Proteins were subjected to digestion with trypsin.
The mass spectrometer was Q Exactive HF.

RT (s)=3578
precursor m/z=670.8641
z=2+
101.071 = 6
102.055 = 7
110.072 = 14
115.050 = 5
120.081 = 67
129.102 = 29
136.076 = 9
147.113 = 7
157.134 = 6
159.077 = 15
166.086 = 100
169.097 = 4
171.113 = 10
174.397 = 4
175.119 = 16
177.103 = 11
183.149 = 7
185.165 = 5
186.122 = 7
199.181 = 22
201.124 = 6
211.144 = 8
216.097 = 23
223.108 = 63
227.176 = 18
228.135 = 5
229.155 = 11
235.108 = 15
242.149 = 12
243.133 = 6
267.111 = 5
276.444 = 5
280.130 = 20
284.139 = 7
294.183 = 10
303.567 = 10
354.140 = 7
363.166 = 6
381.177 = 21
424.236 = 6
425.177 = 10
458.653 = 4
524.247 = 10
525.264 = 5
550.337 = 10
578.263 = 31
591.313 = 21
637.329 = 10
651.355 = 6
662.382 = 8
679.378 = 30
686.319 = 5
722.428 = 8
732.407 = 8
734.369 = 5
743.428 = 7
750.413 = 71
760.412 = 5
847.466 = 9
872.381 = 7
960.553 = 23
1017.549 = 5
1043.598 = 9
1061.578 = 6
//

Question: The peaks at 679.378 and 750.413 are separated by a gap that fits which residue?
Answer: Observed 71.035, residue mass 71.037, matched to alanine (A).

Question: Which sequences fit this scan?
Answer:
1. LLVSHEAPLTGGF (prob. 99%)

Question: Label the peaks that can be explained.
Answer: E immonium = 102.055, H immonium = 110.072, internal GG = 115.050, F immonium = 120.081, internal TG = 159.077, y1 = 166.086, internal AP = 169.097, internal PL-CO = 183.149, a2 = 199.181, internal PL = 211.144, internal TGG = 216.097, y2 = 223.108, b2 = 227.176, internal HE = 267.111, y3 = 280.130, internal SHE = 354.140, y4-H2O = 363.166, y4 = 381.177, b8++ = 424.236, internal SHEA = 425.177, b5 = 550.337, y6 = 591.313, b6 = 679.378, b7-H2O = 732.407, b7 = 750.413, b8 = 847.466, b9 = 960.553

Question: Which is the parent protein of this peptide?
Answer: 2-oxoisovalerate dehydrogenase subunit beta, mitochondrial (BCKDHB, P21839), residues 325 to 337.

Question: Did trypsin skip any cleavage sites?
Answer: No.

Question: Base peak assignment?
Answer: Assignment for m/z 166.086: y1, i.e. the last residue (F), charge 1+.